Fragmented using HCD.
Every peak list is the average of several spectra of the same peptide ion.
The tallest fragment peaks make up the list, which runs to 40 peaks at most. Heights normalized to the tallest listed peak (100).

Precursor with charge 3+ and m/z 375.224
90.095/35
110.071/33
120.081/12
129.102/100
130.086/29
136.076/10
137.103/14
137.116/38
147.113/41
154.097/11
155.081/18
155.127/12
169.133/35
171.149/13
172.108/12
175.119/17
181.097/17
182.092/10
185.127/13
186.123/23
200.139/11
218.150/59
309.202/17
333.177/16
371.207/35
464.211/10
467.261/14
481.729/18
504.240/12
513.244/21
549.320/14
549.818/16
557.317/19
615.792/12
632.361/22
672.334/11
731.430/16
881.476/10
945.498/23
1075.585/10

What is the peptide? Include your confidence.
- QAGK[Label:13C(6)15N(2)]VSVIDAK, firm

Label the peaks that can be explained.
147.113: y1 +K
218.150: y2 +A
333.177: y3 +D
632.361: y6 +SVI
731.430: y7 +V
129.102: y1-H2O
130.086: y1-NH3
200.139: y2-H2O
182.092: b2-H2O
172.108: a2

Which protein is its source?
Uncharacterized protein YncE (yncE, P76116), residues 292 to 302.

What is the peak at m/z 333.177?
The annotation at m/z 333.177 is y3, which stands for the last 3 residues (DAK), charge 1+.

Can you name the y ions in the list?
y1, y2, y3, y6 and y7.